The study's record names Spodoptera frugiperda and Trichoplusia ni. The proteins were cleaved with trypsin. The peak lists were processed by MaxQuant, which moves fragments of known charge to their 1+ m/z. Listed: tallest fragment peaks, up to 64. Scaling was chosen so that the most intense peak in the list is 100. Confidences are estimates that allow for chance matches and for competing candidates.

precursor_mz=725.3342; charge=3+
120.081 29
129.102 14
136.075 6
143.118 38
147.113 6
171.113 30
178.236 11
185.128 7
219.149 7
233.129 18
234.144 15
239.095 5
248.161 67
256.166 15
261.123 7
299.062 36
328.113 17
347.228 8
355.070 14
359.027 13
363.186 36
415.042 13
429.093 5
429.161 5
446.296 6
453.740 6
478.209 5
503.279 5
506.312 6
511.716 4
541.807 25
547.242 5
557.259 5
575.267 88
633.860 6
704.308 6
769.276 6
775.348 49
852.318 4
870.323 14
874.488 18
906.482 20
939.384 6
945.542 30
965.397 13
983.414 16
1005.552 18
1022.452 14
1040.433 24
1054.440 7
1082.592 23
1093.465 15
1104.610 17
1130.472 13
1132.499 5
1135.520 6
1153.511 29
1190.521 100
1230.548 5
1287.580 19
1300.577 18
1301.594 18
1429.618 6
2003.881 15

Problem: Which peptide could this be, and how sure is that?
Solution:
  VASANDDHETIFVAEPDN(+0.98)TK - 99%

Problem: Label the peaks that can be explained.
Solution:
- 575.267: y5
- 248.161: y2
- 775.348: y7
- 143.118: a2
- 363.186: y3
- 171.113: b2
- 1153.511: b11
- 120.081: immonium F
- 1040.433: b10
- 1300.577: b12
- 328.113: internal PDN(+0.98)
- 2003.881: y18
- 129.102: y1-H2O
- 939.384: b9
- 147.113: y1
- 704.308: y6
- 557.259: y5-H2O
- 429.161: internal PDN(+0.98)T
- 478.209: y4
- 511.716: b10-H2O++

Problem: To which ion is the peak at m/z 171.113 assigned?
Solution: m/z 171.113: b2, the first 2 residues (VA), charge 1+.

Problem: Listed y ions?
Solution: y1, y2, y3, y4, y5, y6, y7 and y18.

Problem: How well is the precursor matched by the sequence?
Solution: The calculated value is m/z 725.3343, and the resulting error is -0.2 ppm.

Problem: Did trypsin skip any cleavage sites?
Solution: No missed sites.